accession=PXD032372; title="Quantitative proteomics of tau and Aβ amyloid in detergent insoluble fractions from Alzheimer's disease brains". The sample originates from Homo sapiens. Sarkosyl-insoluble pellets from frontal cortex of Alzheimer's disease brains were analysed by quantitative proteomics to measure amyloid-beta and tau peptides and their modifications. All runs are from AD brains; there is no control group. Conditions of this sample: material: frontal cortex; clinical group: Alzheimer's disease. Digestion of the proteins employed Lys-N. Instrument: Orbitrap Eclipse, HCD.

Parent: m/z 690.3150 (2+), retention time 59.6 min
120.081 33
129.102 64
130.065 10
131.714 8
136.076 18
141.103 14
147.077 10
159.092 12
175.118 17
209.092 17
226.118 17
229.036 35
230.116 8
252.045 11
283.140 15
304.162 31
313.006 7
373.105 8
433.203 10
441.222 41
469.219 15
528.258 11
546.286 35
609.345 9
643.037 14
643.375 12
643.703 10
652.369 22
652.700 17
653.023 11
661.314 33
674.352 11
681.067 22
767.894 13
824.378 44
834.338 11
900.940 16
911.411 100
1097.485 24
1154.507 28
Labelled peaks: 911.41 [y7] | 824.38 [y6] | 441.22 [a4] | 546.29 [y4] | 661.31 [y5] | 304.16 [y2] | 1154.51 [y9] | 1097.49 [y8] | 136.08 [immonium Y] | 175.12 [y1] | 209.09 [b2-NH3] | 226.12 [b2] | 283.14 [b3] | 469.22 [b4] | 159.09 [immonium W] | 834.34 [b7] | 433.20 [y3]
Ranked matches:
  KN[Ammonia-loss]GWSYDIEER [0.70]
  other [0.30]